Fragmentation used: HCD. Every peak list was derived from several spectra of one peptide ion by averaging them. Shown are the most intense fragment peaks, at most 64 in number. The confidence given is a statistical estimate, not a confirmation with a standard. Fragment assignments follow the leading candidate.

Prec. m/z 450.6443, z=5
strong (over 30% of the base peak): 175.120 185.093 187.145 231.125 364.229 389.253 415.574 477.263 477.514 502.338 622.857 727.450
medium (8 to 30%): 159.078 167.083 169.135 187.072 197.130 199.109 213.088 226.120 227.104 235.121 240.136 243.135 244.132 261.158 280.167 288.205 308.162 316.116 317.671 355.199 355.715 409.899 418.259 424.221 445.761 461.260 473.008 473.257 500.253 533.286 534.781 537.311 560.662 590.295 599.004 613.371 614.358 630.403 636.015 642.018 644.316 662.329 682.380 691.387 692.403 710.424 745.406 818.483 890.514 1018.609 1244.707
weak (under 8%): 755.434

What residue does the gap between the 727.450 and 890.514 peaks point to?
The residue mass of tyrosine (Y) is 163.063, which matches the gap of 163.064.

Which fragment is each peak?
  159.08 internal-DA-28
  175.12 y1
  185.09 a2
  187.07 internal-DA
  199.11 internal-PE-28
  213.09 b2
  226.12 internal-PQ
  227.10 internal-PE
  235.12 internal-HP
  243.14 internal-LE
  288.21 y2
  308.16 b3-18
  316.12 internal-EDA
  355.20 internal-PEK
  355.72 y6-17(2+)
  364.23 y6(2+)
  389.25 y3
  415.57 y10(3+)
  445.76 y7(2+)
  461.26 y11(3+)
  502.34 y4
  560.66 y14(3+)
  599.00 y15(3+)
  613.37 y5-17
  622.86 y10(2+)
  630.40 y5
  642.02 y16(3+)
  682.38 y11-18(2+)
  691.39 y11(2+)
  710.42 y6-17
  727.45 y6
  755.43 y12(2+)
  890.51 y7
  1018.61 y8
  1244.71 y10

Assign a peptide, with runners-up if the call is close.
E(-18.01)TLEDAVKHPEKYPQLTIR (99%)

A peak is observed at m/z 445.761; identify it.
m/z 445.761 represents y7(2+), namely the last 7 residues (YPQLTIR), charge 2+.

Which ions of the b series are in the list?
b2.

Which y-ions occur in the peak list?
y1, y2, y3, y4, y5, y6, y7, y8, y10, y11, y12, y14, y15 and y16.